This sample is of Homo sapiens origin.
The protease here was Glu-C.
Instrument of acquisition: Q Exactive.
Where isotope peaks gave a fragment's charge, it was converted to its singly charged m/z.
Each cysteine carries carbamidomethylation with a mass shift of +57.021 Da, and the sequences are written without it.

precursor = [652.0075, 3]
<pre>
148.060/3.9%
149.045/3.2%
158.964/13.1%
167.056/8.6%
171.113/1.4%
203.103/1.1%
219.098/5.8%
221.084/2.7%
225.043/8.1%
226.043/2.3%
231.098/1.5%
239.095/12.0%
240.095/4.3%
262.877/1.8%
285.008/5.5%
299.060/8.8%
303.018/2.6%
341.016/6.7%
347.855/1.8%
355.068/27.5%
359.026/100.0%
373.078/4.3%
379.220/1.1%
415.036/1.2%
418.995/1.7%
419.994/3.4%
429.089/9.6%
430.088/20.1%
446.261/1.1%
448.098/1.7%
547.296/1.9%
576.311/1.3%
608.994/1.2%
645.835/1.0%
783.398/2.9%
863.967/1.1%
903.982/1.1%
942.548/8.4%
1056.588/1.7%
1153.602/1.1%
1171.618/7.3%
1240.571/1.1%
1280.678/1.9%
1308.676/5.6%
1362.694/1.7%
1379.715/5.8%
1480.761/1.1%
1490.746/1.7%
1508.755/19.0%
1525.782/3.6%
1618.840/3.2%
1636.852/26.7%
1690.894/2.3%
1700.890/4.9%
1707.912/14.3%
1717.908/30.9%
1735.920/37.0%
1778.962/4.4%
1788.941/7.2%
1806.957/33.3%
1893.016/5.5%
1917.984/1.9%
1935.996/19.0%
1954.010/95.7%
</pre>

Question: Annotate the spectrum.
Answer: parent = 1954.010 | b16 = 1735.920 | b17 = 1806.957 | b16-H2O = 1717.908 | b15 = 1636.852 | b14 = 1508.755 | b9 = 942.548 | b11 = 1171.618 | b17-H2O = 1788.941 | b13 = 1379.715 | y2 = 219.098 | b12 = 1308.676 | a17 = 1778.962 | y1 = 148.060 | b15-H2O = 1618.840 | y7 = 783.398 | a12 = 1280.678 | b13-NH3 = 1362.694 | b14-H2O = 1490.746 | b10 = 1056.588 | y4 = 446.261 | b17++ = 903.982 | b7++ = 379.220 | a14 = 1480.761 | b11-H2O = 1153.602 | b12-H2O++ = 645.835

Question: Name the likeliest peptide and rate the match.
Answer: REKKAGSGKNDHAEKVAE (near certain)

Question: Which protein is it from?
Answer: Ran-specific GTPase-activating protein (RANBP1, P43487), residues 165 to 182.

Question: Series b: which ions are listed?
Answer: b7, b9, b10, b11, b12, b13, b14, b15, b16 and b17.

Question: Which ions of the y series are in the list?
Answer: y1, y2, y4 and y7.